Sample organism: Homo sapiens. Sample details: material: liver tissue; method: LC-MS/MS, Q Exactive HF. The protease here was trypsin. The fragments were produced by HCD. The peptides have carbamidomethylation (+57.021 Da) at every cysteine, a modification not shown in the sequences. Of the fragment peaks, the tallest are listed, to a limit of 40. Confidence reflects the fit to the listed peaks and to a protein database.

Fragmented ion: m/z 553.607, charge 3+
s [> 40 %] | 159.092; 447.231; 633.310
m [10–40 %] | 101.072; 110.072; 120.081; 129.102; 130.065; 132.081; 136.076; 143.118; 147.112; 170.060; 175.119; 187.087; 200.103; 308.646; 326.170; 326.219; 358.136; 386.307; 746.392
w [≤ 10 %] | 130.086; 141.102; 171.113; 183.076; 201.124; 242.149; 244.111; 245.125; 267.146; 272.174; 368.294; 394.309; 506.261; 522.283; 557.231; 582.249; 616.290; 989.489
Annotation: 175.119 y1 +R, 447.231 y4 +GQS, 633.310 y5 +W, 746.392 y6 +L, 989.489 y8 +GW, 200.103 b2 +AQ, 557.231 b5 +NDQ, 245.125 y2-NH3, 616.290 y5-NH3, 308.646 y5-NH3++, 183.076 b2-NH3, 143.118 int LG-CO, 171.113 int LG, 242.149 int QL, 358.136 int QND, 101.072 imm. Q, 159.092 imm. W
Candidates, best first: {"AQNDQLGWLWGQSR": 0.99}
Matched intensity: 58%; Backbone bonds with an ion: 7 of 13; Precursor neutral mass: 1657.799 Da; Residues whose order the peaks leave open: A1-Q2, N3-Q5, G7-W8, G11-S13